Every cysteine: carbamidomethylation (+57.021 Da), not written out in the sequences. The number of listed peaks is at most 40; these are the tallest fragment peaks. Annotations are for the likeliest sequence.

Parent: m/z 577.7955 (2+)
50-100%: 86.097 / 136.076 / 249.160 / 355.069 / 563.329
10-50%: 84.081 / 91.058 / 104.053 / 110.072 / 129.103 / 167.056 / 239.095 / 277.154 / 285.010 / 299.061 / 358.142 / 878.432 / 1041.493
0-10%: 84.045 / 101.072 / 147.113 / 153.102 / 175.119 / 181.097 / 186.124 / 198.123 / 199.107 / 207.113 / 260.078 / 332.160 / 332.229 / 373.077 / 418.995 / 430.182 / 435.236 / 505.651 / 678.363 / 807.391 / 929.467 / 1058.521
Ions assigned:
- 147.113: y1
- 563.329: y4
- 678.363: y5
- 807.391: y6
- 878.432: y7
- 1041.493: y8
- 277.154: b2
- 129.103: y1-H2O
- 249.160: a2
- 84.045: immonium E-H2O
- 84.081: immonium K-NH3
- 86.097: immonium L/I
- 136.076: immonium Y
Top hit: IYAEDPYRK
Estimated confidence: 99%
Not ruled out: -
Modifications: none; Molecular formula: C53H79N13O16; Calculated mass: 1153.5768 Da; Precursor error: -0.3 ppm; Explained intensity: 48%; Backbone bonds with an ion: 6 of 8; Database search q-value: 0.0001; Species: Caulobacter vibrioides; Neutral mass: 1153.576 Da; Order taken from the database: P6-R8

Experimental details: The sample is from Caulobacter vibrioides. Sample details: strain: NA1000 derivative; material: cells; extract: anti-FLAG co-immunoprecipitation after formaldehyde crosslinking. The proteins underwent trypsin digestion. How were the spectra acquired? On Q Exactive Plus, using HCD.